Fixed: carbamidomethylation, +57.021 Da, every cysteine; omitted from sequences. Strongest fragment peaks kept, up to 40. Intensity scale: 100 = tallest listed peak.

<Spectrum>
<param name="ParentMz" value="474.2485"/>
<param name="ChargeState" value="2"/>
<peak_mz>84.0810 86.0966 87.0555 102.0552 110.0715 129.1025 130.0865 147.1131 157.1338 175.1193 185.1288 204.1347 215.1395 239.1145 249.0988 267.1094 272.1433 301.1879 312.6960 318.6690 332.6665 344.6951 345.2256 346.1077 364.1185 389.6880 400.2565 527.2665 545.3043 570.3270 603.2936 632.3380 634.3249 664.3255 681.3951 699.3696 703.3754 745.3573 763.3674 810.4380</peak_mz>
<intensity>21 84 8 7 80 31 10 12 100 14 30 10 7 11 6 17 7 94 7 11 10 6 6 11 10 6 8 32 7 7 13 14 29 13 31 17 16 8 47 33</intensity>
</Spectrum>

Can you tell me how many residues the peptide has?
Peptide length = 9 residues.

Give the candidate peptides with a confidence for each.
  ALESM(ox)VPGK | 0.99

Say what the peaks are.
{"y1": 147.1131, "y2": 204.1347, "y3": 301.1879, "y4": 400.2565, "y6": 634.3249, "y7": 763.3674, "b2": 185.1288, "y1-H2O": 129.1025, "y1-NH3": 130.0865, "y6-CH4SO": 570.3270, "y7-CH4SO": 699.3696, "y7-H2O": 745.3573, "a2": 157.1338, "internal-ESM(ox)-H2O": 346.1077, "internal-ESM(ox)": 364.1185, "immonium K-NH3": 84.0810, "immonium L/I": 86.0966, "immonium E": 102.0552}

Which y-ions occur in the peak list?
y1, y2, y3, y4, y6 and y7.